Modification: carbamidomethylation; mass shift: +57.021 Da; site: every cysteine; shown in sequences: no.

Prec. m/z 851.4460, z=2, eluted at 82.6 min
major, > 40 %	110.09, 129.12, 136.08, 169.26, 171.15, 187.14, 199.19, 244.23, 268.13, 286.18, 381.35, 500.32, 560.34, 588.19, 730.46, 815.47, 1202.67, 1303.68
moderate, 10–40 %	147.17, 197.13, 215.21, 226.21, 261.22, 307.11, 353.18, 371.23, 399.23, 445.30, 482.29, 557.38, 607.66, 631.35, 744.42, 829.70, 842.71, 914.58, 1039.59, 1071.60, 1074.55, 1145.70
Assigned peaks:
- y1, 147.17
- y2, 261.22
- y4, 445.30
- y5, 560.34
- y6, 631.35
- y7, 744.42
- y8, 815.47
- y9, 914.58
- y10, 1074.55
- y11, 1145.70
- y12, 1202.67
- y13, 1303.68
- b2, 199.19
- b3, 286.18
- b4, 399.23
- b5, 500.32
- b6, 557.38
- b11, 1071.60
- y1-H2O, 129.12
- b3-H2O, 268.13
- b5-H2O, 482.29
- a2, 171.15
- a4, 371.23
- precursor-H2O²⁺, 842.71
Sequence: [+26.0157]-TASITGACVALADALNK (strong, 90%)
Mods: an acetaldehyde adduct on the N-terminus
Precursor error: +0.4 ppm
Intensity explained: 61%
Bonds covered: 14 of 16
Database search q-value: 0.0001

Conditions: Experimental condition: organism: Salmonella enterica serovar Typhimurium; material: cells; medium: M9CA medium with glucose. The proteins underwent trypsin digestion. Spectra from Orbitrap Fusion Lumos. Fragment masses are of low resolution, good to about 0.5 m/z.